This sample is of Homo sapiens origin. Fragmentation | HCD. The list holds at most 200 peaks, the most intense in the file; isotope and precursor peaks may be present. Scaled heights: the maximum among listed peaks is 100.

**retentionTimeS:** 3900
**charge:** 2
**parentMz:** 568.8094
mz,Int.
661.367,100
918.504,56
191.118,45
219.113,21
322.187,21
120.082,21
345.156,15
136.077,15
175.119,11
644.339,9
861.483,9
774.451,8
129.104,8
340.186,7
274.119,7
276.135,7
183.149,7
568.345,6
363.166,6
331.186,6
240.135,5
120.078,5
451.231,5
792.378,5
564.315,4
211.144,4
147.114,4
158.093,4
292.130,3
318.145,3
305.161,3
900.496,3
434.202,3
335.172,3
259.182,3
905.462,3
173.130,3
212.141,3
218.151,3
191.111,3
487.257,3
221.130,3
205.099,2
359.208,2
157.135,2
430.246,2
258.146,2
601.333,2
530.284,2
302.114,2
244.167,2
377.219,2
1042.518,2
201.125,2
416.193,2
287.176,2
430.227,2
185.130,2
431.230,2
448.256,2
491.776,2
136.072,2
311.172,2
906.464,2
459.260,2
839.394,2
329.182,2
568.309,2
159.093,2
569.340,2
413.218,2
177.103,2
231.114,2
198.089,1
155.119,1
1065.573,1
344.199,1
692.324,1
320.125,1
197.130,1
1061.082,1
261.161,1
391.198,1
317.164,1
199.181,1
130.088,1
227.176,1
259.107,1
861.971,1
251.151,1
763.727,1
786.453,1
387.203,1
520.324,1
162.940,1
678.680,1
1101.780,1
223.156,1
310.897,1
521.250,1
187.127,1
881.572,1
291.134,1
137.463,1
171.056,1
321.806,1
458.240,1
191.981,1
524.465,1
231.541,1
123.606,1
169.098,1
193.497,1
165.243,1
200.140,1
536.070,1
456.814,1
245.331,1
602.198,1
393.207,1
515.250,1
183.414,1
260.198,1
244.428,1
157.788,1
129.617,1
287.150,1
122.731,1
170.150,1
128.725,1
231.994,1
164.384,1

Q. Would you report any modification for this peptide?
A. Negative.

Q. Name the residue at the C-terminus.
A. Arginine, R.

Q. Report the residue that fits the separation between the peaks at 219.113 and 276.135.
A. Delta = 57.022; match: glycine (G) (residue mass 57.021).

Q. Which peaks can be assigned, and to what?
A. y1 = 175.119, y2 = 322.187, y3 = 451.231, y4 = 564.315, y5 = 661.367, y5^2+ = 331.186, y6 = 774.451, y7 = 861.483, y8 = 918.504, y9 = 1065.573, b2 = 219.113, b3 = 276.135, b4 = 363.166, y1-NH3 = 158.093, y2-NH3 = 305.161, y3-NH3 = 434.202, y5-NH3 = 644.339, y8-H2O = 900.496, b4-H2O = 345.156, b5-H2O = 458.240, a2 = 191.118, a4 = 335.172, int. SI-CO = 173.130, int. FG-CO = 177.103, int. IP-CO = 183.149, int. SI = 201.125, int. FG = 205.099, int. IP = 211.144, int. GSI-H2O = 240.135, int. GSI = 258.146, int. FGS-H2O = 274.119, int. FGS = 292.130, int. PIE = 340.186, int. PIEF = 487.257, immonium F = 120.082

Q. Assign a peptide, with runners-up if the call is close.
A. AFGSIPIEFR
Probability correct: 0.99
Lower-ranked matches: nothing close

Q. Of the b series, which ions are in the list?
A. b2, b3 and b4.

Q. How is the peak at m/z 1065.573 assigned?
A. At m/z 1065.573 the ion is y9, which denotes the last 9 residues (FGSIPIEFR), charge 1+.